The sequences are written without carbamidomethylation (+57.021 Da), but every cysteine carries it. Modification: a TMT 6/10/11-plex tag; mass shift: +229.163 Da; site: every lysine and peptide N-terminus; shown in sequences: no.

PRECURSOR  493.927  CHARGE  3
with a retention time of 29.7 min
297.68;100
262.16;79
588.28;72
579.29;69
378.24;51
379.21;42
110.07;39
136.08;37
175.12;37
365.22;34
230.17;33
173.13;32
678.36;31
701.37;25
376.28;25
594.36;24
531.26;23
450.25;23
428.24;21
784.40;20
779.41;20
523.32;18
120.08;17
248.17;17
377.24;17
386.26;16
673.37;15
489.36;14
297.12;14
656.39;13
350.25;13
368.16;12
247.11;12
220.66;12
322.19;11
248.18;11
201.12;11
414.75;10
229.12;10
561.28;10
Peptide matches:
- EGN(+0.98)GLTVEQFR, 85%
Modified residues: deamidation on N3; Theoretical neutral mass: 1478.7568 Da; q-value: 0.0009; Protein match: PpiC domain-containing protein (DQK91_06705, A0A6P1ZII6); Protein positions: 111-121; Species: Oceanidesulfovibrio marinus; Observed mass: 1478.759 Da
What each peak is: 120.08: imm(F), 175.12: y1, 230.17: whole tag, 322.19: y2, 450.25: y3, 531.26: b3, 561.28: y10^2, 579.29: y4, 588.28: b4, 673.37: a5, 678.36: y5, 701.37: b5, 779.41: y6, 784.40: b6-H2O

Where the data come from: The sample originates from Oceanidesulfovibrio marinus. Digestion enzyme: trypsin. The mass spectrometer used was Q Exactive Plus, with HCD as the fragmentation method.